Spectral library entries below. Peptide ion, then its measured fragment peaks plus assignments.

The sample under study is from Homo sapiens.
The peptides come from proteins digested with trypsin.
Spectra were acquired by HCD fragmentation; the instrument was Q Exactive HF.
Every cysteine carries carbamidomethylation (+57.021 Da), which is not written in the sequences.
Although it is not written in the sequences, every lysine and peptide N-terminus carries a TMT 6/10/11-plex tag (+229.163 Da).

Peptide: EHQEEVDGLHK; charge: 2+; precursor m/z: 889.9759
m/z 110.072 | rel 3557 | annotation imm H
m/z 110.662 | rel 184
m/z 138.055 | rel 671
m/z 155.093 | rel 551
m/z 156.077 | rel 774
m/z 156.123 | rel 491
m/z 157.133 | rel 310
m/z 158.130 | rel 187
m/z 158.136 | rel 446
m/z 159.133 | rel 547
m/z 168.066 | rel 223
m/z 173.150 | rel 625
m/z 175.119 | rel 372
m/z 175.156 | rel 320
m/z 176.159 | rel 871
m/z 185.127 | rel 178
m/z 186.153 | rel 407
m/z 188.160 | rel 807
m/z 204.086 | rel 236
m/z 229.167 | rel 369
m/z 230.170 | rel 10000 | annotation whole tag
m/z 230.176 | rel 308
m/z 247.197 | rel 281
m/z 248.180 | rel 279
m/z 249.098 | rel 367
m/z 257.170 | rel 175
m/z 266.124 | rel 1000 | annotation HQ internal
m/z 304.371 | rel 305
m/z 313.243 | rel 271
m/z 331.217 | rel 2159 | annotation a1
m/z 355.208 | rel 344
m/z 358.218 | rel 294
m/z 359.212 | rel 4375 | annotation b1
m/z 359.248 | rel 179 | annotation y1-17
m/z 370.124 | rel 221
m/z 376.275 | rel 6045 | annotation y1
m/z 377.157 | rel 213 | annotation HQE-18 internal
m/z 377.190 | rel 399
m/z 387.151 | rel 282 | annotation QEE internal
m/z 395.167 | rel 286 | annotation HQE internal
m/z 441.710 | rel 263 | annotation b5(2+)
m/z 445.298 | rel 180
m/z 454.277 | rel 206
m/z 468.276 | rel 1658 | annotation a2
m/z 495.268 | rel 179
m/z 495.324 | rel 457 | annotation y2-18
m/z 496.215 | rel 210
m/z 496.271 | rel 3037 | annotation b2
m/z 513.300 | rel 848
m/z 513.334 | rel 4688 | annotation y2
m/z 524.209 | rel 381 | annotation HQEE internal
m/z 577.270 | rel 370 | annotation b8(2+)
m/z 583.236 | rel 184
m/z 595.284 | rel 212
m/z 596.336 | rel 664 | annotation a3
m/z 609.957 | rel 172
m/z 623.277 | rel 256
m/z 624.330 | rel 2169 | annotation b3
m/z 626.419 | rel 629 | annotation y3
m/z 633.337 | rel 188 | annotation y9-18(2+)
m/z 648.402 | rel 316
m/z 682.435 | rel 192
m/z 683.439 | rel 5615 | annotation y4
m/z 693.354 | rel 181
m/z 696.971 | rel 228
m/z 710.870 | rel 205 | annotation y10(2+)
m/z 725.378 | rel 576 | annotation a4
m/z 738.305 | rel 512
m/z 753.372 | rel 1995 | annotation b4
m/z 798.466 | rel 1199 | annotation y5
m/z 811.411 | rel 197
m/z 854.420 | rel 847 | annotation a5
m/z 880.968 | rel 235 | annotation p-18(2+)
m/z 882.414 | rel 3149 | annotation b5
m/z 897.534 | rel 840 | annotation y6
m/z 908.409 | rel 235
m/z 953.489 | rel 534 | annotation a6
m/z 981.483 | rel 650 | annotation b6
m/z 998.511 | rel 191
m/z 1026.578 | rel 767 | annotation y7
m/z 1045.467 | rel 188
m/z 1078.501 | rel 394 | annotation b7-18
m/z 1079.485 | rel 250 | annotation b7-17
m/z 1096.510 | rel 3296 | annotation b7
m/z 1135.523 | rel 188 | annotation b8-18
m/z 1137.612 | rel 266 | annotation y8-18
m/z 1153.531 | rel 1799 | annotation b8
m/z 1155.620 | rel 789 | annotation y8
m/z 1238.620 | rel 1132 | annotation a9
m/z 1266.608 | rel 970 | annotation b9
m/z 1283.678 | rel 261 | annotation y9
m/z 1375.675 | rel 213 | annotation a10
m/z 1403.671 | rel 710 | annotation b10
m/z 1420.732 | rel 416 | annotation y10
m/z 1421.686 | rel 400
m/z 1603.796 | rel 588
m/z 1605.811 | rel 276
m/z 1620.819 | rel 540
m/z 1621.818 | rel 1058
m/z 1671.268 | rel 175
Conf.: very strong

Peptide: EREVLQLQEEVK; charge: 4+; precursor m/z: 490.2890
m/z 110.072 | rel 133
m/z 120.081 | rel 495
m/z 136.076 | rel 481
m/z 167.082 | rel 169
m/z 167.104 | rel 137
m/z 173.150 | rel 236
m/z 175.119 | rel 284
m/z 176.160 | rel 190
m/z 183.113 | rel 931
m/z 185.127 | rel 291
m/z 186.153 | rel 162
m/z 188.160 | rel 159
m/z 195.076 | rel 301
m/z 197.128 | rel 371
m/z 201.124 | rel 185
m/z 213.087 | rel 323
m/z 225.123 | rel 294
m/z 230.170 | rel 2898 | annotation whole tag
m/z 230.176 | rel 255
m/z 231.097 | rel 144 | annotation EE-28 internal
m/z 240.098 | rel 214 | annotation QE-18 internal
m/z 241.082 | rel 1315 | annotation EE-18 internal
m/z 242.150 | rel 482 | annotation LQ internal
m/z 248.181 | rel 296
m/z 258.109 | rel 248 | annotation QE internal
m/z 258.161 | rel 219 | annotation b2(2+)
m/z 259.092 | rel 195 | annotation EE internal
m/z 274.187 | rel 160
m/z 284.689 | rel 271
m/z 294.145 | rel 212
m/z 308.684 | rel 588
m/z 322.682 | rel 1076 | annotation b3(2+)
m/z 331.217 | rel 150 | annotation a1
m/z 331.254 | rel 269
m/z 352.114 | rel 259
m/z 357.225 | rel 208
m/z 358.218 | rel 773
m/z 359.212 | rel 237 | annotation b1
m/z 359.249 | rel 237 | annotation y1-17
m/z 363.703 | rel 140 | annotation b4-17(2+)
m/z 371.724 | rel 308
m/z 372.216 | rel 1315 | annotation b4(2+)
m/z 375.272 | rel 265
m/z 376.276 | rel 10000 | annotation y1
m/z 384.297 | rel 439
m/z 386.260 | rel 170
m/z 414.761 | rel 2020
m/z 420.760 | rel 224
m/z 428.266 | rel 366
m/z 428.758 | rel 2476 | annotation b5(2+)
m/z 437.271 | rel 2634
m/z 470.793 | rel 177
m/z 472.252 | rel 252
m/z 473.292 | rel 905
m/z 475.344 | rel 4238 | annotation y2
m/z 476.243 | rel 140
m/z 478.790 | rel 3779
m/z 484.274 | rel 412 | annotation b6-17(2+)
m/z 486.195 | rel 201
m/z 492.282 | rel 164
m/z 492.787 | rel 9619 | annotation b6(2+)
m/z 498.287 | rel 155 | annotation b2-17
m/z 499.313 | rel 227
m/z 513.339 | rel 139
m/z 515.314 | rel 147 | annotation b2
m/z 518.296 | rel 138
m/z 526.819 | rel 789
m/z 535.332 | rel 1740
m/z 540.816 | rel 224 | annotation b7-17(2+)
m/z 549.329 | rel 1639 | annotation b7(2+)
m/z 557.843 | rel 1241
m/z 586.376 | rel 831 | annotation y3-18
m/z 599.361 | rel 822 | annotation y8-18(2+)
m/z 604.387 | rel 1425 | annotation y3
m/z 613.359 | rel 1675 | annotation b8(2+)
m/z 621.310 | rel 164
m/z 627.330 | rel 709 | annotation b3-17
m/z 638.372 | rel 150
m/z 644.357 | rel 247 | annotation b3
m/z 655.369 | rel 415
m/z 663.882 | rel 304
m/z 668.371 | rel 143
m/z 669.367 | rel 276 | annotation b9-17(2+)
m/z 677.880 | rel 511 | annotation b9(2+)
m/z 697.409 | rel 226
m/z 715.421 | rel 422 | annotation y4-18
m/z 726.398 | rel 1180 | annotation b4-17
m/z 733.429 | rel 1093 | annotation y4
m/z 743.425 | rel 368 | annotation b4
m/z 826.448 | rel 191
m/z 828.514 | rel 648 | annotation a5
m/z 830.450 | rel 145
m/z 839.482 | rel 591 | annotation b5-17
m/z 856.509 | rel 1241 | annotation b5
m/z 873.535 | rel 229
m/z 956.573 | rel 642 | annotation a6
m/z 967.540 | rel 415 | annotation b6-17
m/z 984.567 | rel 1774 | annotation b6
m/z 1069.655 | rel 522 | annotation a7
m/z 1097.651 | rel 446 | annotation b7
Conf.: very strong

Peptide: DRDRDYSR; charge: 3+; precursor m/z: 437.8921
m/z 110.072 | rel 3687
m/z 112.087 | rel 5944 | annotation imm R-17
m/z 115.087 | rel 4289
m/z 116.071 | rel 2066
m/z 116.972 | rel 868
m/z 119.049 | rel 962
m/z 120.095 | rel 1058
m/z 136.076 | rel 3060 | annotation imm Y
m/z 140.082 | rel 787
m/z 155.126 | rel 764
m/z 156.123 | rel 718
m/z 157.108 | rel 1380 | annotation y1-18
m/z 158.092 | rel 3349 | annotation y1-17
m/z 159.133 | rel 889
m/z 165.971 | rel 728
m/z 167.103 | rel 1063
m/z 173.150 | rel 1203
m/z 175.119 | rel 10000 | annotation y1
m/z 175.156 | rel 752
m/z 176.160 | rel 1848
m/z 178.979 | rel 1148
m/z 178.985 | rel 992
m/z 180.115 | rel 1072
m/z 185.127 | rel 2671
m/z 188.159 | rel 759
m/z 189.005 | rel 762
m/z 191.021 | rel 4827
m/z 199.129 | rel 1752
m/z 201.098 | rel 959
m/z 201.135 | rel 926
m/z 202.139 | rel 2385
m/z 209.032 | rel 2197
m/z 230.142 | rel 918
m/z 230.170 | rel 4694 | annotation whole tag
m/z 230.176 | rel 871
m/z 236.878 | rel 873
m/z 237.027 | rel 1560
m/z 245.124 | rel 1084 | annotation y2-17
m/z 247.197 | rel 2693
m/z 248.181 | rel 1618
m/z 250.679 | rel 842
m/z 251.102 | rel 833
m/z 251.152 | rel 709 | annotation b2(2+)
m/z 253.121 | rel 1438
m/z 255.109 | rel 790
m/z 262.151 | rel 2101 | annotation y2
m/z 271.690 | rel 870
m/z 272.135 | rel 1481
m/z 272.172 | rel 913
m/z 272.673 | rel 1605
m/z 273.212 | rel 994
m/z 297.816 | rel 854
m/z 300.910 | rel 755
m/z 301.060 | rel 5432
m/z 301.917 | rel 1173
m/z 304.364 | rel 821
m/z 308.666 | rel 1006 | annotation b3(2+)
m/z 308.808 | rel 1608
m/z 318.920 | rel 1412
m/z 319.071 | rel 6164
m/z 325.811 | rel 805
m/z 337.811 | rel 786
m/z 339.201 | rel 1305
m/z 345.197 | rel 4053 | annotation b1
m/z 348.674 | rel 2543 | annotation y5(2+)
m/z 353.806 | rel 940
m/z 355.821 | rel 1704
m/z 358.229 | rel 1020
m/z 388.668 | rel 717
m/z 389.757 | rel 1274
m/z 390.719 | rel 779
m/z 392.153 | rel 2050
m/z 405.727 | rel 929
m/z 406.188 | rel 795 | annotation y6(2+)
m/z 406.229 | rel 6536
m/z 407.203 | rel 997 | annotation y3-18
m/z 411.877 | rel 1588
m/z 414.215 | rel 738
m/z 417.881 | rel 2405
m/z 420.209 | rel 1503
m/z 425.214 | rel 6702 | annotation y3
m/z 425.884 | rel 2074
m/z 427.737 | rel 892
m/z 427.753 | rel 797
m/z 431.887 | rel 1560 | annotation p-18(3+)
m/z 432.216 | rel 1589 | annotation p-17(3+)
m/z 435.717 | rel 1471 | annotation b5-17(2+)
m/z 445.260 | rel 1354
m/z 445.746 | rel 789
m/z 459.277 | rel 1095
m/z 473.256 | rel 2380
m/z 491.698 | rel 908
m/z 505.204 | rel 808
m/z 522.232 | rel 762 | annotation y4-18
m/z 523.214 | rel 1079 | annotation y4-17
m/z 526.236 | rel 855
m/z 540.241 | rel 3720 | annotation y4
m/z 544.292 | rel 968
m/z 561.265 | rel 790
m/z 655.324 | rel 903
Conf.: very strong

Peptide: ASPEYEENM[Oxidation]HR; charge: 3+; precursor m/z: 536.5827
m/z 110.072 | rel 2445 | annotation imm H
m/z 112.087 | rel 464 | annotation imm R-17
m/z 115.087 | rel 260
m/z 116.071 | rel 222
m/z 119.049 | rel 708
m/z 136.076 | rel 10000 | annotation imm Y
m/z 155.093 | rel 139
m/z 156.077 | rel 168
m/z 158.092 | rel 737 | annotation y1-17
m/z 159.100 | rel 247
m/z 175.119 | rel 3154 | annotation y1
m/z 176.160 | rel 141
m/z 181.061 | rel 170
m/z 185.127 | rel 292
m/z 186.153 | rel 140
m/z 188.160 | rel 216
m/z 193.108 | rel 139
m/z 198.087 | rel 152
m/z 199.107 | rel 181 | annotation PE-28 internal
m/z 202.086 | rel 155
m/z 208.227 | rel 323
m/z 208.234 | rel 569
m/z 208.239 | rel 201
m/z 208.244 | rel 155
m/z 208.248 | rel 206
m/z 208.253 | rel 135
m/z 221.103 | rel 249
m/z 226.082 | rel 210
m/z 227.103 | rel 341 | annotation PE internal
m/z 229.152 | rel 1053
m/z 230.170 | rel 2449 | annotation whole tag
m/z 230.176 | rel 244
m/z 238.106 | rel 222
m/z 241.082 | rel 256 | annotation EE-18 internal
m/z 247.108 | rel 135
m/z 247.197 | rel 198
m/z 248.181 | rel 171
m/z 252.145 | rel 355
m/z 259.092 | rel 153 | annotation EE internal
m/z 262.151 | rel 137
m/z 265.118 | rel 477 | annotation EY-28 internal
m/z 273.212 | rel 906 | annotation a1
m/z 277.140 | rel 200
m/z 278.125 | rel 149
m/z 293.113 | rel 308 | annotation EY internal
m/z 295.151 | rel 375 | annotation y2-17
m/z 299.062 | rel 592
m/z 301.207 | rel 2211 | annotation b1
m/z 302.135 | rel 172
m/z 309.119 | rel 173
m/z 310.208 | rel 235
m/z 310.648 | rel 275
m/z 312.178 | rel 982 | annotation y2
m/z 319.218 | rel 198
m/z 353.180 | rel 182
m/z 355.124 | rel 159
m/z 358.229 | rel 218
m/z 360.244 | rel 1519 | annotation a2
m/z 370.229 | rel 1109 | annotation b2-18
m/z 372.243 | rel 246
m/z 376.275 | rel 451
m/z 378.188 | rel 228
m/z 387.236 | rel 417
m/z 388.239 | rel 8936 | annotation b2
m/z 395.215 | rel 665 | annotation y3-64
m/z 401.271 | rel 133
m/z 423.291 | rel 160
m/z 455.282 | rel 317
m/z 459.213 | rel 261 | annotation y3
m/z 467.282 | rel 159 | annotation b3-18
m/z 471.256 | rel 295
m/z 472.259 | rel 2260
m/z 485.292 | rel 192 | annotation b3
m/z 492.231 | rel 449
m/z 509.258 | rel 1569 | annotation y4-64
m/z 534.344 | rel 159
m/z 573.256 | rel 471 | annotation y4
m/z 586.340 | rel 3250 | annotation a4
m/z 603.263 | rel 215
m/z 613.332 | rel 350
m/z 614.334 | rel 7070 | annotation b4
m/z 618.294 | rel 336
m/z 620.290 | rel 663
m/z 621.273 | rel 278
m/z 638.300 | rel 2162 | annotation y5-64
m/z 649.371 | rel 215
m/z 696.304 | rel 140
m/z 702.299 | rel 410 | annotation y5
m/z 731.321 | rel 209
m/z 731.392 | rel 270
m/z 732.304 | rel 148
m/z 749.333 | rel 707
m/z 749.402 | rel 677 | annotation a5
m/z 750.317 | rel 291
m/z 767.343 | rel 1984 | annotation y6-64
m/z 777.397 | rel 811 | annotation b5
m/z 831.341 | rel 279 | annotation y6
m/z 906.442 | rel 304 | annotation b6
m/z 930.406 | rel 1044 | annotation y7-64
m/z 1041.439 | rel 168
Conf.: very strong

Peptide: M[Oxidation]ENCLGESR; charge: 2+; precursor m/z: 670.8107
m/z 110.071 | rel 211
m/z 112.087 | rel 663 | annotation imm R-17
m/z 113.071 | rel 195
m/z 115.087 | rel 486
m/z 116.071 | rel 649
m/z 133.043 | rel 457 | annotation imm C(cam)
m/z 138.055 | rel 671
m/z 158.092 | rel 1765 | annotation y1-17
m/z 173.150 | rel 285
m/z 175.119 | rel 3887 | annotation y1
m/z 175.156 | rel 215
m/z 176.160 | rel 331
m/z 186.153 | rel 372
m/z 187.071 | rel 479
m/z 188.160 | rel 640
m/z 202.118 | rel 289
m/z 203.183 | rel 206
m/z 204.087 | rel 230
m/z 208.423 | rel 605
m/z 227.114 | rel 263
m/z 230.170 | rel 4700 | annotation whole tag
m/z 230.176 | rel 275
m/z 244.140 | rel 239 | annotation y2-18
m/z 245.124 | rel 1543 | annotation y2-17
m/z 262.151 | rel 6704 | annotation y2
m/z 273.212 | rel 487
m/z 275.080 | rel 326
m/z 278.650 | rel 213
m/z 285.212 | rel 735
m/z 287.163 | rel 378
m/z 287.192 | rel 397
m/z 290.146 | rel 302
m/z 313.160 | rel 292
m/z 313.207 | rel 1140
m/z 331.218 | rel 308
m/z 358.665 | rel 311
m/z 359.212 | rel 234
m/z 376.276 | rel 338
m/z 377.205 | rel 195 | annotation b1
m/z 388.164 | rel 200 | annotation NCL internal
m/z 388.239 | rel 937
m/z 402.255 | rel 217
m/z 413.177 | rel 348
m/z 414.255 | rel 542
m/z 430.261 | rel 351
m/z 431.188 | rel 325 | annotation y4-17
m/z 442.249 | rel 1118 | annotation b2-64
m/z 448.215 | rel 550 | annotation y4
m/z 459.275 | rel 265
m/z 502.226 | rel 395
m/z 503.302 | rel 237
m/z 528.297 | rel 260
m/z 544.290 | rel 215
m/z 556.293 | rel 1350 | annotation b3-64
m/z 561.300 | rel 639 | annotation y5
m/z 567.282 | rel 692
m/z 573.320 | rel 407
m/z 593.306 | rel 276
m/z 595.792 | rel 3374
m/z 603.293 | rel 751
m/z 603.336 | rel 267
m/z 615.309 | rel 453
m/z 620.292 | rel 271 | annotation b3
m/z 625.314 | rel 587
m/z 629.806 | rel 744
m/z 630.297 | rel 356
m/z 638.331 | rel 330
m/z 638.811 | rel 10000 | annotation p-64(2+)
m/z 663.299 | rel 244
m/z 674.373 | rel 249
m/z 688.328 | rel 1489
m/z 690.287 | rel 412
m/z 716.323 | rel 2622 | annotation b4-64
m/z 721.328 | rel 539 | annotation y6
m/z 729.352 | rel 237
m/z 761.324 | rel 245
m/z 775.339 | rel 540
m/z 780.322 | rel 404 | annotation b4
m/z 801.412 | rel 717
m/z 818.344 | rel 469 | annotation y7-17
m/z 829.407 | rel 1103 | annotation b5-64
m/z 835.372 | rel 1646 | annotation y7
m/z 886.428 | rel 2006 | annotation b6-64
m/z 904.393 | rel 273
m/z 929.433 | rel 390
m/z 946.404 | rel 337 | annotation y8-18
m/z 947.392 | rel 216 | annotation y8-17
m/z 964.415 | rel 1230 | annotation y8
m/z 987.476 | rel 1131
m/z 998.447 | rel 203
m/z 1015.471 | rel 1743 | annotation b7-64
m/z 1019.422 | rel 207
m/z 1033.453 | rel 201
m/z 1047.451 | rel 1211
m/z 1101.465 | rel 576
m/z 1102.456 | rel 657
m/z 1104.471 | rel 560
m/z 1118.488 | rel 2234
m/z 1119.488 | rel 3411
m/z 1121.497 | rel 2278
Conf.: very strong